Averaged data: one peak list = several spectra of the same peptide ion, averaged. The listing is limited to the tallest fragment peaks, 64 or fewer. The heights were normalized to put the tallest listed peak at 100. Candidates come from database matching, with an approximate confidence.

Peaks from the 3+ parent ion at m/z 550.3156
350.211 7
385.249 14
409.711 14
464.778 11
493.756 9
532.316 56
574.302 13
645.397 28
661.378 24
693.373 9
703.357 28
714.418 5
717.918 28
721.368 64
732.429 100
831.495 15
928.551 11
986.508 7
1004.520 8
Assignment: VLHHSFPVSLFLPR [99%]
Formula: C80H121N21O17
Theoretical neutral mass: 1647.9249 Da
Intensity explained: 88%
Bonds covered: 8 of 13
Identified fragments:
350.21 → b_3
385.25 → y_3
409.71 → b_7++
464.78 → y_8++
493.76 → b_9-H2O++
532.32 → y_4
574.30 → b_5
645.40 → y_5
693.37 → a_6
703.36 → b_6-H2O
714.42 → y_6-H2O
721.37 → b_6
732.43 → y_6
831.50 → y_7
928.55 → y_8
986.51 → b_9-H2O
1004.52 → b_9

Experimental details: The sample comes from Zea mays. Fragmentation used: CID.